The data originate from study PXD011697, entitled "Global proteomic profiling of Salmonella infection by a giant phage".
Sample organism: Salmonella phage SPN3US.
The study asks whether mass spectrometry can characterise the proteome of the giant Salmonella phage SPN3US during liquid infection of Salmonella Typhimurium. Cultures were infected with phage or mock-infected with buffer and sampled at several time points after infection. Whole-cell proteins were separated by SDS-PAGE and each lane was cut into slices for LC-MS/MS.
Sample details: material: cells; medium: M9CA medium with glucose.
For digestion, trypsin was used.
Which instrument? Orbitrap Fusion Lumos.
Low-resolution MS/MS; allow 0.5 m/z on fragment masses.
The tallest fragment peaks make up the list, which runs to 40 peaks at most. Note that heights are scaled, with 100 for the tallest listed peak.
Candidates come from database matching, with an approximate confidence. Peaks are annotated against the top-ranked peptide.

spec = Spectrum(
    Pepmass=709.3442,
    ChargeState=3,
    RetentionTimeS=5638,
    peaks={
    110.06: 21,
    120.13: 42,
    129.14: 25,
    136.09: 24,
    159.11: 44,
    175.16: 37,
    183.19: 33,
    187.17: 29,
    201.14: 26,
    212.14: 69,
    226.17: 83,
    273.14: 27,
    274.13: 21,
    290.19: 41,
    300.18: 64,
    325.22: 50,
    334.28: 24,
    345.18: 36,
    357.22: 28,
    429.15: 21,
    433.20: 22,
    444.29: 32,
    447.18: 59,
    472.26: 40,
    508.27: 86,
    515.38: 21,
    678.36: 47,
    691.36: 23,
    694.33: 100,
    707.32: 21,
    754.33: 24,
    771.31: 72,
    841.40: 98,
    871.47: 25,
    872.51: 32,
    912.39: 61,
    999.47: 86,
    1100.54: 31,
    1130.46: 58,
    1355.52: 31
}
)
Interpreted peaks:
175.16 → y1
274.13 → y2
345.18 → y3
508.27 → y4
694.33 → y5
841.40 → y6
912.39 → y7
999.47 → y8
1130.46 → y9
1355.52 → y11
678.36 → y11(2+)
187.17 → b2
300.18 → b3
447.18 → b4
771.31 → b7
429.15 → b4-18
754.33 → b7-17
120.13 → imm F
136.09 → imm Y
159.11 → imm W
Leading candidate: GEIM[+15.9949]PNIPQMSAFWYAVR 0.99
Modified residues: oxidation on M4 | Precursor mass error: -0.8 ppm | Matched intensity: 61% | Cleavages seen: 13 of 17 | Protein: Maltose/maltodextrin-binding periplasmic protein (malE, P0AEX9) | Protein positions: 353-370